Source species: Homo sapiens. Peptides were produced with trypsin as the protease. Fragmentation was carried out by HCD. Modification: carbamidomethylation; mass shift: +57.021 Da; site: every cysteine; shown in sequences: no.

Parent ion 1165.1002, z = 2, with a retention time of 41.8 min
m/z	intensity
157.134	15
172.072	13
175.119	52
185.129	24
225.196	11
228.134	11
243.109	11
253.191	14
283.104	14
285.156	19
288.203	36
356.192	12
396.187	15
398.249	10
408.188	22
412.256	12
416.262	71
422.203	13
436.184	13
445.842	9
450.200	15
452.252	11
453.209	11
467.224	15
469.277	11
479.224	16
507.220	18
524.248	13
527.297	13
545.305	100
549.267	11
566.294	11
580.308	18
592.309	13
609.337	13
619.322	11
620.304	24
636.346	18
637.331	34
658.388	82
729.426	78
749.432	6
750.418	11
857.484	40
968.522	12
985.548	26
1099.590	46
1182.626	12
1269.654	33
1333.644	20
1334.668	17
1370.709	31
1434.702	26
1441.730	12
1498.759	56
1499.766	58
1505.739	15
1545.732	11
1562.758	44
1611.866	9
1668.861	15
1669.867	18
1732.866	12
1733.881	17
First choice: LALNGQGLGATSM[Oxidation]NQQALEQLR
Confidence: very high, 99%
Calculated mass: 2328.1856 Da | Error: +0.1 ppm | Intensity explained: 78% | Source protein: Galectin-12 (LGALS12, Q96DT0) | Protein's organism: Homo sapiens | Neutral mass: 2328.186 Da
Peaks accounted for: {"a2": 157.134, "int. NG": 172.072, "y1": 175.119, "b2": 185.129, "int. LN": 228.134, "int. NQ": 243.109, "int. LNG": 285.156, "y2": 288.203, "int. ALNG": 356.192, "y3-H2O": 398.249, "b4": 412.256, "y3": 416.262, "b5-NH3": 452.252, "b5": 469.277, "y4-H2O": 527.297, "y4": 545.305, "b6-NH3": 580.308, "b7-H2O": 636.346, "b7-NH3": 637.331, "y5": 658.388, "y6": 729.426, "b8-H2O": 749.432, "b8-NH3": 750.418, "y7": 857.484, "y8-NH3": 968.522, "y8": 985.548, "y9": 1099.590, "y10-CH4SO": 1182.626, "y11-CH4SO": 1269.654, "y11": 1333.644, "y12-CH4SO": 1370.709, "y12": 1434.702, "y14-CH4SO": 1498.759, "y14-CH4SO isotope": 1499.766, "y13": 1505.739, "y14-NH3": 1545.732, "y14": 1562.758, "y16-CH4SO": 1668.861, "y16-CH4SO isotope": 1669.867, "y16": 1732.866, "y16 isotope": 1733.881}